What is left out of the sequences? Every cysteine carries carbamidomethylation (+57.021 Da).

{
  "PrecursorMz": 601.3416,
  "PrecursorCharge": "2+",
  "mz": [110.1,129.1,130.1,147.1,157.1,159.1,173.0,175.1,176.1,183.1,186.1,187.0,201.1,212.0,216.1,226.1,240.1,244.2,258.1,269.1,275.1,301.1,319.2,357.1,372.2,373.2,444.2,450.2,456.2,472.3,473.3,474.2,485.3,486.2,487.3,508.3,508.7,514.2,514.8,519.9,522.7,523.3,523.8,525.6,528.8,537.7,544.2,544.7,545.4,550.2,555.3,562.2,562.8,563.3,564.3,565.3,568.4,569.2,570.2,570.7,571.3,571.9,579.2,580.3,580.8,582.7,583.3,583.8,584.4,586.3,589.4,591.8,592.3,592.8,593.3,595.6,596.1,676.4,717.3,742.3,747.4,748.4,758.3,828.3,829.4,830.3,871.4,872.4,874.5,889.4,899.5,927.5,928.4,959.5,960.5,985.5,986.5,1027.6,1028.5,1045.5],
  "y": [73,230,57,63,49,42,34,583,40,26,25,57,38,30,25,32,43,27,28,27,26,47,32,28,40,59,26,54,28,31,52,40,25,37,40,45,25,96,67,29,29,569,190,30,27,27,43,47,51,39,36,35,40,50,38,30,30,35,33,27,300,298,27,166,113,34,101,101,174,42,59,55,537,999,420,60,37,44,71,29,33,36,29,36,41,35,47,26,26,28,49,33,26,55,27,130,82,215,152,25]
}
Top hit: RSEAASGVLRR
Estimated confidence: 95%
Modified residues: none; Source protein: Zinc finger protein 185 (ZNF185, O15231); Species: Homo sapiens
Fragment ions: a1 at 129.1, y1 at 175.1, a2 at 216.1, b2-H2O at 226.1, b2 at 244.2, b3 at 373.2, b10^2+ or y10-H2O^2+ at 514.2, y10^2+ at 523.3, y5-NH3 at 583.3, b6-H2O at 584.4, precursor-H2O^2+ at 592.8, y8 at 829.4, b9 at 871.4, b9 M+1 at 872.4, b10 at 1027.6, b10 M+1 at 1028.5, y10 at 1045.5

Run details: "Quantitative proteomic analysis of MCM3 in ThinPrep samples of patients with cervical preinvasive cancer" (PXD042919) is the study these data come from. The sample is from Homo sapiens. The sample was digested using trypsin. Fragments were measured at unit resolution, so match them within 0.5 m/z.